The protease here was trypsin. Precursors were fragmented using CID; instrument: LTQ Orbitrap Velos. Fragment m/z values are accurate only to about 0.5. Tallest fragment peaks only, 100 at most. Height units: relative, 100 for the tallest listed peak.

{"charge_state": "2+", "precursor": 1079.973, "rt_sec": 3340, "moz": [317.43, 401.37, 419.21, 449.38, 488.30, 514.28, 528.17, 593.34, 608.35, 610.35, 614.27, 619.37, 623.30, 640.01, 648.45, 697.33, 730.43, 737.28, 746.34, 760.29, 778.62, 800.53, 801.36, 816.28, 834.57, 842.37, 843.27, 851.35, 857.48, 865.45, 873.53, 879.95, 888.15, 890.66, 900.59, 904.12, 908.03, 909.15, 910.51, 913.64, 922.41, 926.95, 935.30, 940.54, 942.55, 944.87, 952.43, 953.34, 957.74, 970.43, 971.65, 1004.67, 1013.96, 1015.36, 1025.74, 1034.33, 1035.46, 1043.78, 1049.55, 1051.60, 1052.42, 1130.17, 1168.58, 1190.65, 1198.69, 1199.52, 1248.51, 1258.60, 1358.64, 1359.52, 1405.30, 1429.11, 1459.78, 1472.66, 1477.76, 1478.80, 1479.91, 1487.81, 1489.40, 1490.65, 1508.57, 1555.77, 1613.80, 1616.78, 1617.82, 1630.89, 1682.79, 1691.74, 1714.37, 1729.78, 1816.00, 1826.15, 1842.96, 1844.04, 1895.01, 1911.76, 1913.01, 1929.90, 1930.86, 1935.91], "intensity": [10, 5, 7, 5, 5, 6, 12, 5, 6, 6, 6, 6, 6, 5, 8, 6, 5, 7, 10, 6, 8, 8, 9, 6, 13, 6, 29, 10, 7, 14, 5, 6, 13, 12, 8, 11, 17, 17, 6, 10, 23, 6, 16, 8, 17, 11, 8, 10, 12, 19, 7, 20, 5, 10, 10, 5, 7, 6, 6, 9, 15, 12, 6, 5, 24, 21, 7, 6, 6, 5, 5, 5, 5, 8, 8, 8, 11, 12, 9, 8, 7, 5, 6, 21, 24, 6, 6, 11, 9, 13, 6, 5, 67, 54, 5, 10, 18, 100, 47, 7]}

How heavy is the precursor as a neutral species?
Applying (m/z − 1.00728) × 2 yields 2157.931 Da.

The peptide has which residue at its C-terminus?
Asparagine (N).

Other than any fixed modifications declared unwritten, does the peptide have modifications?
Yes, the peptide has carbamidomethylation on C7 and carbamidomethylation on C11.

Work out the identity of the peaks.
* 317.43 = y3 +SPN
* 801.36 = y7
* 1477.76 = y12
* 842.37 = b7
* 970.43 = b8 +Q
* 1198.69 = b10 +VE
* 1358.64 = b11 +C(+57.02)
* 1487.81 = b12 +E
* 1616.78 = b13 +E
* 1729.78 = b14 +L
* 865.45 = b14^2
* 1842.96 = b15 +L
* 1929.90 = b16 +S
* 1816.00 = y15-H2O
* 952.43 = b8-H2O
* 953.34 = b8-NH3
* 1051.60 = b9-H2O
* 1052.42 = b9-NH3
* 1913.01 = b16-NH3
* 942.55 = a8
* 1199.52 = b10 M+1
* 1359.52 = b11 M+1
* 1478.80 = y12 M+1
* 1617.82 = b13 M+1
* 1844.04 = b15 M+1
* 1930.86 = b16 M+1

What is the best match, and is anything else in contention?
SHTENIC(+57.02)QVEC(+57.02)EELLSPN, probability 99%

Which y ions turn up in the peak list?
y3, y7 and y12.

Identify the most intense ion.
m/z 1929.90 is labelled b16, which refers to the first 16 residues (SHTENICQVECEELLS), charge 1+.

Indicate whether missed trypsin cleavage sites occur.
None present.